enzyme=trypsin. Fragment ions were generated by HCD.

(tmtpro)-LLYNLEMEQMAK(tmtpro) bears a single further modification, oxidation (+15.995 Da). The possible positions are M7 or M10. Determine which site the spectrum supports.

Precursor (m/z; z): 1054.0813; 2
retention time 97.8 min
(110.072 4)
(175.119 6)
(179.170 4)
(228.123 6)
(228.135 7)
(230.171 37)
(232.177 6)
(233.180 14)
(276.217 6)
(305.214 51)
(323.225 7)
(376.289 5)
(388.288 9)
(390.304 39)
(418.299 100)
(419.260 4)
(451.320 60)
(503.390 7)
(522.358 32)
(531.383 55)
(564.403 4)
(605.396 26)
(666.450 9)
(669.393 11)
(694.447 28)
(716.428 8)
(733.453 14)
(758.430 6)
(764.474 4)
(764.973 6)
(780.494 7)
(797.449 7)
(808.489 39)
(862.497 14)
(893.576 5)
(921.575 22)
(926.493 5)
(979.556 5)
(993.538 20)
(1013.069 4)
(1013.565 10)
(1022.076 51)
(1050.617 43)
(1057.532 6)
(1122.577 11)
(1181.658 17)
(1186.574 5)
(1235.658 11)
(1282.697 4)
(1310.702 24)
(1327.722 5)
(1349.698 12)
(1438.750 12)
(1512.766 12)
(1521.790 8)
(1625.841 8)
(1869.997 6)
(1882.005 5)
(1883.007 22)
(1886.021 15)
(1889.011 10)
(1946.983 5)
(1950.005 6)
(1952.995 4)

The modification must be on M10, not on M7, to fit b7 at 1181.658, b8 at 1310.702 and b9 at 1438.750. Site assignment: M10 ((tmtpro)-LLYNLEMEQM(ox)AK(tmtpro)).

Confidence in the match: 99%
What each peak is: y1 = 451.32; y2 = 522.36; y3 = 669.39; y4 = 797.45; y5 = 926.49; y6 = 1057.53; y7 = 1186.57; b1 = 418.30; b2 = 531.38; b3 = 694.45; b4 = 808.49; b5 = 921.58; b6 = 1050.62; b7 = 1181.66; b8 = 1310.70; b9 = 1438.75; y3-CH4SO = 605.40; y4-CH4SO = 733.45; y5-CH4SO = 862.50; y6-CH4SO = 993.54; y7-CH4SO = 1122.58; y8-CH4SO = 1235.66; y10-CH4SO = 1512.77; b10-CH4SO = 1521.79; a1 = 390.30; a2 = 503.39; a3 = 666.45; a4 = 780.49; a5 = 893.58; a8 = 1282.70; parent-CH4SO(2+) = 1022.08; internal-NL = 228.14; tag ion = 305.21